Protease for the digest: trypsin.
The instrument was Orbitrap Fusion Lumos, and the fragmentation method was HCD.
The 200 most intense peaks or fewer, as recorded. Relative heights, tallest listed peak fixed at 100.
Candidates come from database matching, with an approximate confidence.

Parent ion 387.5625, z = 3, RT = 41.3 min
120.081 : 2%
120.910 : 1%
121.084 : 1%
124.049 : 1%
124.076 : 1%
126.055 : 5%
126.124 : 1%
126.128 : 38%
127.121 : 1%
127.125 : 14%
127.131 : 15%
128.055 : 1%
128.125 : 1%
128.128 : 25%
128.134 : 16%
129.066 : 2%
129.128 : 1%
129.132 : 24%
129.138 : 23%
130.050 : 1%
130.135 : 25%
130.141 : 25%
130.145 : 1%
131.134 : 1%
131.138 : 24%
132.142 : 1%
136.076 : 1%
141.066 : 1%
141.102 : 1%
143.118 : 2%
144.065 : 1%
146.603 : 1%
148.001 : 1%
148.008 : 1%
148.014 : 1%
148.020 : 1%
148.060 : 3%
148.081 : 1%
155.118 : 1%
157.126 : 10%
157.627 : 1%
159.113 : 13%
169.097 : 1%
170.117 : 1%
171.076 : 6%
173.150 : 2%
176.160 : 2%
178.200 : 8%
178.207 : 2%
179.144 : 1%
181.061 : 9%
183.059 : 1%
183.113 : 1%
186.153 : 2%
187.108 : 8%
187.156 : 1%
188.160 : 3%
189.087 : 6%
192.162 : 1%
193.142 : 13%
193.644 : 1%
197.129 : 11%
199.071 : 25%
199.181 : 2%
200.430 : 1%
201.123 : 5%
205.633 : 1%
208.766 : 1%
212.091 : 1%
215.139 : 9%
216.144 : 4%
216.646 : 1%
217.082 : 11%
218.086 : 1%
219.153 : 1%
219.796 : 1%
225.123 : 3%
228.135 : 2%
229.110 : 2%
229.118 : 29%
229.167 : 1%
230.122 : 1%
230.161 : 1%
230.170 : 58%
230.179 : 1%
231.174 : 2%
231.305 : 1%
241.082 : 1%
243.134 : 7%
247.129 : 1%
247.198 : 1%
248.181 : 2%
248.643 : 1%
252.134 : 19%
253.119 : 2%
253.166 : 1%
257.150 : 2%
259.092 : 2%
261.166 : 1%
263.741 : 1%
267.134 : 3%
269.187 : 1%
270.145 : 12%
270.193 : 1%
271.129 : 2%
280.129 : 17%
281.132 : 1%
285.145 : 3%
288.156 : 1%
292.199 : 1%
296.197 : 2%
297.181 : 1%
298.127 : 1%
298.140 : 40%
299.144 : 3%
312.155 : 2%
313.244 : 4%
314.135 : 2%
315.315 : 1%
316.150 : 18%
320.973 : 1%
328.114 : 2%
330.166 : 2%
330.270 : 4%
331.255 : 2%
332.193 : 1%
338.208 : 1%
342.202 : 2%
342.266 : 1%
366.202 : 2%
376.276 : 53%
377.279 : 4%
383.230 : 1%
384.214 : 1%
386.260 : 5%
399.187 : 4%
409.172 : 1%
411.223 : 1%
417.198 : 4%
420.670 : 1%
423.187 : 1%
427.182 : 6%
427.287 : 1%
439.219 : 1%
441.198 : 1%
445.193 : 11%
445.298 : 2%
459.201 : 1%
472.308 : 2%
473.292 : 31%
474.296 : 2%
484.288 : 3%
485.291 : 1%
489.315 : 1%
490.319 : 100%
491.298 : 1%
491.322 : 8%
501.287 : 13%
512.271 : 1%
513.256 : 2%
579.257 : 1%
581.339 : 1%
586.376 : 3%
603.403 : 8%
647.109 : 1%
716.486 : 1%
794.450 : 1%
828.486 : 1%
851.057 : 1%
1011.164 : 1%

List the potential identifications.
ESVEIINK[TMT6plex] (prob. 0.99)

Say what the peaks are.
126.124 reporter, 126.128 reporter, 127.121 reporter, 127.125 reporter, 127.131 reporter, 128.125 reporter, 128.128 reporter, 128.134 reporter, 129.128 reporter, 129.132 reporter, 129.138 reporter, 130.135 reporter, 130.141 reporter, 130.145 reporter, 131.134 reporter, 131.138 reporter, 132.142 reporter isotope, 159.113 int. SV-CO, 169.097 int. SV-H2O, 187.108 int. SV, 189.087 a2, 199.071 b2-H2O, 201.123 int. VE-CO, 215.139 int. EI-CO, 217.082 b2, 218.086 b2 isotope, 225.123 int. EI-H2O, 228.135 int. IN, 229.118 int. VE, 230.122 int. VE isotope, 230.170 cleaved tag, 231.174 cleaved tag isotope, 243.134 int. EI, 288.156 a3, 298.140 b3-H2O, 299.144 b3-H2O isotope, 316.150 b3, 342.202 int. VEI, 376.276 y1, 377.279 y1 isotope, 417.198 a4, 427.182 b4-H2O, 445.193 b4, 472.308 y2-H2O, 473.292 y2-NH3, 474.296 y2-NH3 isotope, 490.319 y2, 491.322 y2 isotope, 586.376 y3-NH3, 603.403 y3, 716.486 y4

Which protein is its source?
Ornithine aminotransferase, mitochondrial (Oat, P29758), residues 427 to 434.

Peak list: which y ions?
y1, y2, y3 and y4.